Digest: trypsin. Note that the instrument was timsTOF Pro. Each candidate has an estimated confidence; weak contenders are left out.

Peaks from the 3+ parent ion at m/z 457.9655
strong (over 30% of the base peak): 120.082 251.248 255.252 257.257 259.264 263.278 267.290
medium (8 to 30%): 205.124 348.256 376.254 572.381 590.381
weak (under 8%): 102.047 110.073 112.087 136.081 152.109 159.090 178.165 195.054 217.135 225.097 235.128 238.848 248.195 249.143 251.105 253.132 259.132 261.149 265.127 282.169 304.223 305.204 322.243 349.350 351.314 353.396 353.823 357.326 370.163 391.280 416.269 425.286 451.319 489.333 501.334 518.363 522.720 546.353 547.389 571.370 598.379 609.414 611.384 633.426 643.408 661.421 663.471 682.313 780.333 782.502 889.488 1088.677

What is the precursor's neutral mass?
From (m/z − 1.00728) × 3 we get 1370.875 Da.

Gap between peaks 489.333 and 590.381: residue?
The spacing comes out at 101.048. That corresponds to threonine (T), residue mass 101.048.

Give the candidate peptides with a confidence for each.
[+304.2071]-ALTALFK[+304.2071]
Estimated probability: 99%

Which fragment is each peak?
451.319 y1, 598.379 y2, 782.502 y4, 376.254 b1, 489.333 b2, 590.381 b3, 661.421 b4, 572.381 b3-H2O, 643.408 b4-H2O, 348.256 a1, 633.426 a4, 120.082 immonium F

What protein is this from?
Ataxin-10 (Atxn10, A0A9J7F631), residues 28 to 34.

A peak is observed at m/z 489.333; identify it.
The peak at m/z 489.333 is b2: the first 2 residues (AL), charge 1+.

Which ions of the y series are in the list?
y1, y2 and y4.

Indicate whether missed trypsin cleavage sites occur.
The peptide contains none.